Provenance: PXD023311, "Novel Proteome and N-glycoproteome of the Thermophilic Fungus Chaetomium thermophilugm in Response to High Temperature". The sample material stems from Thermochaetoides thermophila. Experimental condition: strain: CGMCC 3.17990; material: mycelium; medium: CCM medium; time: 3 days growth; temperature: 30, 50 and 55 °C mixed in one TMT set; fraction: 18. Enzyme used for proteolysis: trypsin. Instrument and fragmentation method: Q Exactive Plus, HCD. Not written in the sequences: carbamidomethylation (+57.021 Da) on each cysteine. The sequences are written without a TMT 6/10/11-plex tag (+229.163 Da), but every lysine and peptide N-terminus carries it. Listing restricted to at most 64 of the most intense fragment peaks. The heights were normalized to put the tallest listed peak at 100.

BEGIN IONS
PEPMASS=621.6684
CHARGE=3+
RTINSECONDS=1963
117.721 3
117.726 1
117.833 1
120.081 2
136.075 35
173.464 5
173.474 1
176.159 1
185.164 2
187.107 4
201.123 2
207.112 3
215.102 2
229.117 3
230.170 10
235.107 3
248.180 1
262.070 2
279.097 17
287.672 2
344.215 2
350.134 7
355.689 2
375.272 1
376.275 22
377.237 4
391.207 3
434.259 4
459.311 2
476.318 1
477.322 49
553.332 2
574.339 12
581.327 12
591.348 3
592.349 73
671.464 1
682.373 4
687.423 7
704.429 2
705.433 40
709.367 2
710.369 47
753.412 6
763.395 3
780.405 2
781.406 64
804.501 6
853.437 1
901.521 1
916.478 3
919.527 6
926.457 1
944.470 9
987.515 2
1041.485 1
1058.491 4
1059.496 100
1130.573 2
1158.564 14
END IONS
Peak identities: F immonium 120.081, Y immonium 136.075, int DV-CO 187.107, int LD-CO 201.123, int AY-CO 207.112, int DV 215.102, int LD 229.117, tag ion 230.170, int AY 235.107, int YD 279.097, y3-H2O(2+) 287.672, y4-H2O(2+) 344.215, int AYD 350.134, y1 376.275, b1 377.237, b2 434.259, y2-H2O 459.311, y2 477.322, a3 553.332, y3-H2O 574.339, b3 581.327, y3 592.349, a4 682.373, y4-H2O 687.423, y4 705.433, b4 710.369, a5 753.412, b5-H2O 763.395, b5 781.406, y5 804.501, y6-H2O 901.521, a6 916.478, y6 919.527, b6-H2O 926.457, b6 944.470, b7-H2O 1041.485, b7 1059.496, a8 1130.573, b8 1158.564
Peptide call: FGFEAYDVLDTK [firm]
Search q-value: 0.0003 | Source protein: N-acetyltransferase-like protein (CTHT_0055410, G0SC02) | Taxon: Chaetomium thermophilum | Neutral mass: 1861.983 Da | Order not shown by the fragments: none